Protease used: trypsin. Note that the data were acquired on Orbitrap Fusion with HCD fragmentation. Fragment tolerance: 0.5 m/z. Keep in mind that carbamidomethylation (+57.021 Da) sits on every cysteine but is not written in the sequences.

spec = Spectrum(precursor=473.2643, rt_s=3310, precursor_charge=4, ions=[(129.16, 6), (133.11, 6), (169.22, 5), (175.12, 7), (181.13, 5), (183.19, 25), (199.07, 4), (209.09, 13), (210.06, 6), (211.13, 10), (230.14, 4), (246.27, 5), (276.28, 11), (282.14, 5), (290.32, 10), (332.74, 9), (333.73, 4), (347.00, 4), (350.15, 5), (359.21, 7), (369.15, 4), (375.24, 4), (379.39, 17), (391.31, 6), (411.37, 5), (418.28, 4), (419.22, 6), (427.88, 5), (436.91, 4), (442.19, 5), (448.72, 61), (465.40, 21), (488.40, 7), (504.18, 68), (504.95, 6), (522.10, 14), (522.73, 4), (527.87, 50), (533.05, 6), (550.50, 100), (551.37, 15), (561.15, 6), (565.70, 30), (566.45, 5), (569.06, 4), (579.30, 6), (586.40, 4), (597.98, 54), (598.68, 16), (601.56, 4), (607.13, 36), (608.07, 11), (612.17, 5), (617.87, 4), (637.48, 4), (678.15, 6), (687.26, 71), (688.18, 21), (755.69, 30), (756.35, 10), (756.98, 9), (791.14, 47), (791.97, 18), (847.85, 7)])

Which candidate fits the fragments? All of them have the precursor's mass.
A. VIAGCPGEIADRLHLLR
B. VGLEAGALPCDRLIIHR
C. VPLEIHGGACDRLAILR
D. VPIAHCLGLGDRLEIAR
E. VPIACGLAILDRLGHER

Option D, VPIAHCLGLGDRLEIAR. How many b and y ions does each candidate match? 4 for A, 2 for B, 7 for C, 21 for D and 10 for E.

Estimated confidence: high
Fragment ions: 550.50 = y10^2 | 687.26 = y12^2 | 504.18 = y13^3 | 597.98 = y16^3 or y11-H2O^2 | 527.87 = y14^3 | 791.14 = y14^2 | 607.13 = y11^2 | 565.70 = y15^3 | 755.69 = y13^2 | 465.40 = y8^2 | 379.39 = y6^2 | 522.10 = y9^2 | 488.40 = y4 | 359.21 = y3 | 175.12 = y1 | 246.27 = y2 | 169.22 = a2 | 282.14 = a3